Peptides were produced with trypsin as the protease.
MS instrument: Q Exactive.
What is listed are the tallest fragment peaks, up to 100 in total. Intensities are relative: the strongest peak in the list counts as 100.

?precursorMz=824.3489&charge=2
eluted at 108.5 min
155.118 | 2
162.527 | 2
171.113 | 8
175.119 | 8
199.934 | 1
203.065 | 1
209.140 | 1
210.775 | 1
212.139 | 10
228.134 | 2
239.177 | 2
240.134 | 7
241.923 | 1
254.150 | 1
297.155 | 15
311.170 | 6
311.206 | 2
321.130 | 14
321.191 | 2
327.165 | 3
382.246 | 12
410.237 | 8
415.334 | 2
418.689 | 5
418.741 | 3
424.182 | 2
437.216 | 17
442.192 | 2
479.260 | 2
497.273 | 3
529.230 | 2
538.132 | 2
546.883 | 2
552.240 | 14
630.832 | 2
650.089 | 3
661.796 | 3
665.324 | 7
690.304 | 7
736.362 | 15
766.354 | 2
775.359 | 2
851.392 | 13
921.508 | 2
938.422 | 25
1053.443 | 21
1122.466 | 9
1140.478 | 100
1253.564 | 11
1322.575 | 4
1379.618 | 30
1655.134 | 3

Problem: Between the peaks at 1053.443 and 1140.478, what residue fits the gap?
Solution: Taking the difference yields 87.035, in agreement with serine (S), residue mass 87.032.

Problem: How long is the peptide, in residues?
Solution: Number of residues: 15.

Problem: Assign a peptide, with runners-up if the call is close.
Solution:
- AVGS(ph)ISDSDALDFDR, high

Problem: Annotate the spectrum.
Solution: 175.119 [y1 +R], 437.216 [y3 +FD], 552.240 [y4 +D], 665.324 [y5 +L], 736.362 [y6 +A], 851.392 [y7 +D], 938.422 [y8 +S], 1053.443 [y9 +D], 1140.478 [y10 +S], 1253.564 [y11 +I], 171.113 [b2 +AV], 228.134 [b3 +G], 1122.466 [y10-H2O], 1322.575 [y12-H3PO4], 661.796 [y12-H3PO4++], 1379.618 [y13-H3PO4], 690.304 [y13-H3PO4++], 297.155 [b4-H3PO4], 410.237 [b5-H3PO4], 497.273 [b6-H3PO4], 775.359 [prec-H3PO4++], 203.065 [SD internal]

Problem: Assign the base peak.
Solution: m/z 1140.478 is due to y10, that is, the last 10 residues (SDSDALDFDR), charge 1+.

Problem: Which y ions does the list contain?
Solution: y1, y3, y4, y5, y6, y7, y8, y9, y10 and y11.

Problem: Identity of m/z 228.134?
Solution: m/z 228.134: b3, the first 3 residues (AVG), charge 1+.